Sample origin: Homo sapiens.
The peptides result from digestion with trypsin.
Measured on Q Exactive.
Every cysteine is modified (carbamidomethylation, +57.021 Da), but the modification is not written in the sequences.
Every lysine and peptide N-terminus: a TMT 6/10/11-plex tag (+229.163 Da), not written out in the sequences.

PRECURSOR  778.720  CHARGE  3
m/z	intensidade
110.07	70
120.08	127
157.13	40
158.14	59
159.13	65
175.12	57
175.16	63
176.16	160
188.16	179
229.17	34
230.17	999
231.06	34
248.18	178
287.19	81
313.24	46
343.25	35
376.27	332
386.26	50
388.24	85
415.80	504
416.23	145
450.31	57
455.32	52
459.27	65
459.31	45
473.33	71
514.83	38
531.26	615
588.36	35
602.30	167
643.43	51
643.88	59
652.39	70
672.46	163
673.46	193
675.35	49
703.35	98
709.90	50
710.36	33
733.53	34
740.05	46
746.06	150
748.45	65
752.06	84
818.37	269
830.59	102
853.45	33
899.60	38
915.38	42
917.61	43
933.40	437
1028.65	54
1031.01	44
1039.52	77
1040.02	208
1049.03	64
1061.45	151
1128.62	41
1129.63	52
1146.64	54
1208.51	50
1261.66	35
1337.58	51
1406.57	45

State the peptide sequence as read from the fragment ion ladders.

The precursor ion at m/z 778.720 carries charge 3+, so its neutral mass is 2333.138 Da.

Series: y; read from: C-terminus; start: water plus a proton (19.018):
y1 376.27: +357.25 = K(+229.16)
y2 733.53: +357.26 = K(+229.16)
y3 830.59: +97.06 = P
The last y ion falls 1503.56 short of MH+, which corresponds to residues not identified by this step

Start at 1.007 (a proton) and follow the b series from the N-terminus:
b1 287.19: +286.18 = G with the terminal +229.16
b2 416.23: +129.04 = E
b3 531.26: +115.03 = D
b4 602.30: +71.04 = A
b5 703.35: +101.05 = T
b6 818.37: +115.02 = D
b7 933.40: +115.03 = D
b8 1061.45: +128.05 = Q
b10 1337.58: +276.13 = maybe E + F, or L/I + Y; order not shown

Given the precursor mass, the b ion at 1337.58 and the y ion at 830.59 break bonds that are 166.98 apart: S(+79.97)

What the steps support is GEDATDDQ[276.13]S[+79.9663]PKK; they leave the rest open.

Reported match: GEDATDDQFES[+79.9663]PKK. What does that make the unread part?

Gap 276.13 -> FE (276.111)
Its calculated mass is 2333.140 Da, and the precursor gives 2333.138.

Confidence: secure, 99%
Fragment matches:
* 120.08 = imm(F)
* 230.17 = intact tag
* 231.06 = int DD
* 287.19 = b1
* 376.27 = y1
* 388.24 = a2
* 415.80 = y3(2+)
* 416.23 = b2
* 450.31 = y4-H3PO4(2+)
* 455.32 = int PK
* 514.83 = y5-H3PO4(2+)
* 531.26 = b3
* 588.36 = y6-H3PO4(2+)
* 602.30 = b4
* 652.39 = y7-H3PO4(2+)
* 675.35 = a5
* 703.35 = b5
* 709.90 = y8-H3PO4(2+)
* 733.53 = y2
* 746.06 = precursor-H3PO4(3+)
* 818.37 = b6
* 830.59 = y3
* 853.45 = y11-H3PO4(2+)
* 899.60 = y4-H3PO4
* 933.40 = b7
* 1028.65 = y5-H3PO4
* 1061.45 = b8
* 1337.58 = b10